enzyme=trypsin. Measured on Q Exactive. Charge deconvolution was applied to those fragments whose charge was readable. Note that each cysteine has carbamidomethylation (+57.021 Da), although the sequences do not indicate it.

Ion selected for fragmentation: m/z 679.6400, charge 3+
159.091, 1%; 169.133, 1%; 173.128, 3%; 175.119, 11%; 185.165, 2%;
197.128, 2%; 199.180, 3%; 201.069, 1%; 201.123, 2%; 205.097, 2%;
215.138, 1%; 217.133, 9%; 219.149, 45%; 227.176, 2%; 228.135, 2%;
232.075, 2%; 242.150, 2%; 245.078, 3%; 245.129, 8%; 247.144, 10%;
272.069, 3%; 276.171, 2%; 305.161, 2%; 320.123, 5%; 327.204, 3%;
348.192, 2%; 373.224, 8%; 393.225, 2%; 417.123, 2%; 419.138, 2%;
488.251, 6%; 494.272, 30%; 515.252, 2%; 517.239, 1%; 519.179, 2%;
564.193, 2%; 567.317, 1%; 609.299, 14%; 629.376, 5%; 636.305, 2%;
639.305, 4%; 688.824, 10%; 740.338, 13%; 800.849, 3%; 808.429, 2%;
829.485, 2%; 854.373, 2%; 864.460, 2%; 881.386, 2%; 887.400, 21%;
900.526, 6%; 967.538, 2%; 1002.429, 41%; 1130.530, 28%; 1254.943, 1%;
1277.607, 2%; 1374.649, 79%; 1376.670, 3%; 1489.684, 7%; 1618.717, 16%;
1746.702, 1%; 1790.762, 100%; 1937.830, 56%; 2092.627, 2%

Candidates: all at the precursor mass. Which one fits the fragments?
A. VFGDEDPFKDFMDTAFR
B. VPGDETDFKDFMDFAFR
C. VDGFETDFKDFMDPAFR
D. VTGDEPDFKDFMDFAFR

Answer: A, VFGDEDPFKDFMDTAFR. b and y ions with a match: 16 for A, 4 for B, 5 for C and 4 for D.

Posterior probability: 0.99
Peak annotations:
1790.762,y15
1374.649,y11
1937.830,y16
219.149,a2
1002.429,y8
494.272,y4
1130.530,y9
887.400,y7
1618.717,y13
609.299,y5
740.338,y6
175.119,y1
247.144,b2
217.133,int PF-28
373.224,int PFK
245.129,int PF
1489.684,y12
488.251,int DPFK
320.123,int FGD
639.305,y10^2+
245.078,int DE
800.849,y13-18^2+
393.225,y3
417.123,int GDED
1277.607,y10
205.097,int FG
305.161,y2-17
276.171,a3